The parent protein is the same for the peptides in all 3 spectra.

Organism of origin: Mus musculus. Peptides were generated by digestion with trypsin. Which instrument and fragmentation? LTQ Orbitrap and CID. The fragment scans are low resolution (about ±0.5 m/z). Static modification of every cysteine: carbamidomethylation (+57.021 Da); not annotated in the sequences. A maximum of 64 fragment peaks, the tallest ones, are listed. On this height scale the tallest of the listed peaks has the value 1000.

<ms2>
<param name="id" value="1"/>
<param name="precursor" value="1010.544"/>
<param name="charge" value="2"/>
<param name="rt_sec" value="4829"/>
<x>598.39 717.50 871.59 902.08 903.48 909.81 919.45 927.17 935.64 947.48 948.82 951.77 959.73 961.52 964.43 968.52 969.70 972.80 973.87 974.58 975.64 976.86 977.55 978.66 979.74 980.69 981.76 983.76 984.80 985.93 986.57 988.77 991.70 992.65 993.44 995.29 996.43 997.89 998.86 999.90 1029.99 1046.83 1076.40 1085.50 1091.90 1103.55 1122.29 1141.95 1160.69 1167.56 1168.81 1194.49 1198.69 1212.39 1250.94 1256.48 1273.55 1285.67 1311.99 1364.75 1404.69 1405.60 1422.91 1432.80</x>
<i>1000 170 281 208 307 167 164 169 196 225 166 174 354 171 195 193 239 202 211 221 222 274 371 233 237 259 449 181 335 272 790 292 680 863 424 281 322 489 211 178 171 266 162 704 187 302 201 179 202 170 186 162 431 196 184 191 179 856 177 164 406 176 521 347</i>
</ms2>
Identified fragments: 598.39 is y5, 871.59 is y7, 903.48 is y16(2+), 935.64 is b9, 968.52 is y8-18, 986.57 is y8, 1085.50 is y9, 1198.69 is y10, 1285.67 is y11, 1404.69 is b13-18, 1405.60 is b13-18 13C, 1432.80 is y12
Proposed peptides:
1. TLTGNTFSLVDCIPLLQK, probability 99%

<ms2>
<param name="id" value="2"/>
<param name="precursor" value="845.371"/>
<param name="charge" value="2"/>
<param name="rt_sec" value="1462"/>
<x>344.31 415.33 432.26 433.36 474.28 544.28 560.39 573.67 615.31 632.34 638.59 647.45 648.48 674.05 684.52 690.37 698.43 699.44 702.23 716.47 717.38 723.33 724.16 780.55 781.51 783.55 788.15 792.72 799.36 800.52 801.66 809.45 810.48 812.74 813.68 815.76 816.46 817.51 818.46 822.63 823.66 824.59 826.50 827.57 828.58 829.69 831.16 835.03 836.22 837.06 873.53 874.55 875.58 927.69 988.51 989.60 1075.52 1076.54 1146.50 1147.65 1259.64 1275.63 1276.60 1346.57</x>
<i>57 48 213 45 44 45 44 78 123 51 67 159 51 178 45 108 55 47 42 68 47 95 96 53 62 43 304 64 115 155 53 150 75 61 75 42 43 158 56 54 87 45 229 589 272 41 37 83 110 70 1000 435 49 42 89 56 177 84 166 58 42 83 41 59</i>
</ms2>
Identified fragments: 344.31 is b3, 432.26 is y3, 433.36 is y3 13C, 544.28 is b5, 560.39 is y4, 615.31 is b6, 647.45 is y5, 648.48 is y5 13C, 674.05 is y12(2+), 702.23 is b7, 723.33 is y13(2+), 788.15 is y14(2+), 799.36 is b8-18, 817.51 is b8, 818.46 is b8 13C, 836.22 is parent-18(2+), 873.53 is y7, 874.55 is y7 13C, 988.51 is y8, 989.60 is y8 13C, 1075.52 is y9, 1076.54 is y9 13C, 1146.50 is y10, 1147.65 is y10 13C, 1275.63 is y11, 1276.60 is y11 13C, 1346.57 is y12
Proposed peptides:
1. DEVAEASDPESKPCR, probability 99%

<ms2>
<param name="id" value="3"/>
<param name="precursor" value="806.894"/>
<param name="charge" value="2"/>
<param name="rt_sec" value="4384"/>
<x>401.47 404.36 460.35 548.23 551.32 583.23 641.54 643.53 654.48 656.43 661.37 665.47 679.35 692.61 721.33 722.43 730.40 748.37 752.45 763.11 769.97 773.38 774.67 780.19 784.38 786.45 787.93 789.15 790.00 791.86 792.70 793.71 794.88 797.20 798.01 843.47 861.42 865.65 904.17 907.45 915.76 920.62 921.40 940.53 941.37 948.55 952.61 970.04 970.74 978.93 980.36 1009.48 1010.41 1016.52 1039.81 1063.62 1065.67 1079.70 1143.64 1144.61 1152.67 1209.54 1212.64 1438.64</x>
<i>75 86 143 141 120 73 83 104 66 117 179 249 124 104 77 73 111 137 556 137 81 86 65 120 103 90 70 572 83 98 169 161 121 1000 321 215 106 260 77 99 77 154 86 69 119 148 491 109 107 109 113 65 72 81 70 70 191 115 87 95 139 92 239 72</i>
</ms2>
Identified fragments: 404.36 is y3, 548.23 is b4, 551.32 is y4, 656.43 is y11(2+), 661.37 is b5, 665.47 is y5, 730.40 is b6-18, 748.37 is b6, 752.45 is y6, 843.47 is b7-18, 861.42 is b7, 865.65 is y7, 948.55 is b8, 952.61 is y8, 1065.67 is y9, 1209.54 is b10, 1212.64 is y10, 1438.64 is b12
Proposed peptides:
1. DWVM(+15.99)LSLSNFTQR, probability 99%

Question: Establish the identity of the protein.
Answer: Huntingtin (Htt, P42859).